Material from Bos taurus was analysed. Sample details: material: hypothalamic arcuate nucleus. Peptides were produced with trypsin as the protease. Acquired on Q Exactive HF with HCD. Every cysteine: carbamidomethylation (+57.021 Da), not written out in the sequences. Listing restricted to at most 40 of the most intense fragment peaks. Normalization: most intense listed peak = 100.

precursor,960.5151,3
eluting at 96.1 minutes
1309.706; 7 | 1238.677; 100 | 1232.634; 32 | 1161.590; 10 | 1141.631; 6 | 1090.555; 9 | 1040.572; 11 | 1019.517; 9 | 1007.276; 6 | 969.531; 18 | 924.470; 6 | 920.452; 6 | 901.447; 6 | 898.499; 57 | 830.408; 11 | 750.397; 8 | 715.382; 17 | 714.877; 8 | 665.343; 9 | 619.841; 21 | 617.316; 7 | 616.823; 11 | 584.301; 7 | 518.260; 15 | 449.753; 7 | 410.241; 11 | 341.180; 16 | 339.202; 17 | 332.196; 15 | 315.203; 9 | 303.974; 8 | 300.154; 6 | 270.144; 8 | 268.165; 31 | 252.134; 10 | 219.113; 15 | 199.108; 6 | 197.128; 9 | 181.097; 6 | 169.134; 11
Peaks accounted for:
m/z 315.203: y3+ +PAK
m/z 898.499: y10+
m/z 449.753: y10++
m/z 969.531: y11+ +A
m/z 1040.572: y12+ +A
m/z 1238.677: y14+ +PT
m/z 619.841: y14++
m/z 1309.706: y15+ +A
m/z 219.113: b2+ +AF
m/z 332.196: b3+ +L
m/z 518.260: b5+ +AD
m/z 920.452: b9+
m/z 1019.517: b10+ +V
m/z 1090.555: b11+ +A
m/z 1161.590: b12+ +A
m/z 1232.634: b13+ +A
m/z 169.134: internal PV-CO
m/z 181.097: internal PT-H2O
m/z 197.128: internal PV
m/z 199.108: internal PT
m/z 252.134: internal APT-H2O
m/z 268.165: internal APV
m/z 270.144: internal APT
m/z 300.154: internal LAD
m/z 339.202: internal AAPV
m/z 341.180: internal AAPT
m/z 410.241: internal PVAAA
Best hit: AFLADPSAFVAAAPVAAAPTAAPAATTAAPAK
Assignment confidence: 0.90
Chemical formula: C132H207N33O39; Precursor mass error: +0.2 ppm; From protein: 60S acidic ribosomal protein P0 (RPLP0, F1MDN4); Protein positions: 267-298; Protein's organism: Bos taurus; Neutral mass: 2878.523 Da; Residues the ladder does not order: A1-F2, A4-D5, P6-F9, P14-A17, P19-T20, P23-A29, P30-K32